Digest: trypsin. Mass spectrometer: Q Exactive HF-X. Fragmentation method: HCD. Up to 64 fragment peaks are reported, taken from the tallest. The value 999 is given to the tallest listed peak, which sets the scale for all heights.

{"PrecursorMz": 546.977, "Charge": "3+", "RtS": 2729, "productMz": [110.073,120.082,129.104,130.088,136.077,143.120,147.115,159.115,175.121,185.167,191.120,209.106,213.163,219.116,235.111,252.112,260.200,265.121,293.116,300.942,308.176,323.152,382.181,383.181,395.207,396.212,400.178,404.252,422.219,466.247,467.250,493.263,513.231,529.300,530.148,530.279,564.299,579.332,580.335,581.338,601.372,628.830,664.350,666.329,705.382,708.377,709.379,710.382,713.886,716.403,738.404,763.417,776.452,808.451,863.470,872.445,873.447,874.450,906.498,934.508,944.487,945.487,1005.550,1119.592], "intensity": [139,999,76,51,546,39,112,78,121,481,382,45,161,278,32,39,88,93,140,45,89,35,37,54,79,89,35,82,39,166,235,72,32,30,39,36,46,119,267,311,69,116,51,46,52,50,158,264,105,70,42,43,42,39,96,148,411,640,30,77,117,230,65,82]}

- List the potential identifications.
  - LVVAHNAAFDNNILK	99%

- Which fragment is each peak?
  147.115 y1, 260.200 y2, 601.372 y5, 716.403 y6, 863.470 y7, 934.508 y8, 1005.550 y9, 1119.592 y10, 628.830 y11 2+, 664.350 y12 2+, 713.886 y13 2+, 763.417 y14 2+, 213.163 b2, 776.452 b8, 129.104 y1-H2O, 130.088 y1-NH3, 906.498 b9-NH3, 185.167 a2, 308.176 int(VAH), 323.152 int(AHN), 422.219 int(VAHN), 110.073 immonium H, 120.082 immonium F

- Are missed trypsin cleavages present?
  Missed cleavages: none.